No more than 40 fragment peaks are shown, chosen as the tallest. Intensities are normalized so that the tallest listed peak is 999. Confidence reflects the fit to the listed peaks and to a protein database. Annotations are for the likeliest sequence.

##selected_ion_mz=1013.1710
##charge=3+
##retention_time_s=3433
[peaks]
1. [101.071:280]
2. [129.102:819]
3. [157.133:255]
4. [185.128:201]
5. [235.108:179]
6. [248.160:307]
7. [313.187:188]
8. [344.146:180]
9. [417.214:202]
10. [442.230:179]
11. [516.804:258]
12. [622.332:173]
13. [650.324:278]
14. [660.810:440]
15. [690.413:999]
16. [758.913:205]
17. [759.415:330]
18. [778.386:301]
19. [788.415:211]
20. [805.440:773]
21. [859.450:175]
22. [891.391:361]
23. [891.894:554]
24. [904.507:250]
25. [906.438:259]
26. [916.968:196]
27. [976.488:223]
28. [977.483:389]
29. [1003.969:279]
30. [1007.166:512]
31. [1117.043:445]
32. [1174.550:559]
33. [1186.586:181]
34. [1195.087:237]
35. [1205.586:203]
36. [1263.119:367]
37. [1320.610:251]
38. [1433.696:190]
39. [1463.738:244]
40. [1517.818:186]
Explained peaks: [(248.160, "y2 +TK"), (690.413, "y6"), (805.440, "y7 +N(deam)"), (904.507, "y8 +V"), (516.804, "y9++ +K"), (859.450, "y15++"), (916.968, "y16++ +D"), (1263.119, "y22++"), (185.128, "b2 +AL"), (313.187, "b3 +Q"), (442.230, "b4 +E"), (650.324, "b6 +AH"), (778.386, "b7 +Q"), (906.438, "b8 +Q"), (977.483, "b9 +A"), (1205.586, "b11 +LD"), (1320.610, "b12 +D"), (660.810, "b12++"), (1433.696, "b13 +L"), (1117.043, "b20++"), (1174.550, "b21++ +N(deam)"), (129.102, "y1-H2O"), (788.415, "y7-NH3"), (157.133, "a2"), (622.332, "a6"), (1007.166, "p-H2O+++"), (344.146, "internal LDD"), (101.071, "Q immonium")]
Top candidate: ALQEAHQQALDDLQAEEDKVN(deam)SLNKTK (95%)
Formula: C127H209N37O49
Mass error: -2.9 ppm
Intensity explained: 75%
Bond coverage: 16 of 26
Protein's organism: Homo sapiens
Measured neutral mass: 3036.491 Da
Residues the ladder does not order: A1-L2, L10-D11, Q14-D18, S22-K25, T26-K27

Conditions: Organism: Homo sapiens. Experimental condition: method: strong cation exchange fractionation; extract: strong cation exchange peptide fraction; fraction: SCX fraction 4. Proteins were cut into peptides with trypsin. The method of fragmentation was HCD.